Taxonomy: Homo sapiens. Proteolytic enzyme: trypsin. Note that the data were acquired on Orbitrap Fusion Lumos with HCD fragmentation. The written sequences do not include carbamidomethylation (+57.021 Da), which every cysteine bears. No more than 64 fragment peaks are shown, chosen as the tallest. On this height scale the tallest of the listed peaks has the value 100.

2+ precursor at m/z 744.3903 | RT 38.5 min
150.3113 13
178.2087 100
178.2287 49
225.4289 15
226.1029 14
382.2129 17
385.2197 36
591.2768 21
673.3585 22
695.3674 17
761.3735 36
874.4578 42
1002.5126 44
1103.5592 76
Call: AAK(+114.04)TQLAVCQQR (firm)
Chemical formula: C60H106N22O20S
Calculated monoisotopic mass: 1486.7674 Da
Backbone bonds with an ion: 6 of 11
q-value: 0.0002
Observed mass: 1486.766 Da
Residues the ladder does not order: A7-V8, C9-R12
Explained peaks: 591.2768 -> y4; 761.3735 -> y6; 874.4578 -> y7; 1002.5126 -> y8; 1103.5592 -> y9; 673.3585 -> y10 2+; 385.2197 -> b3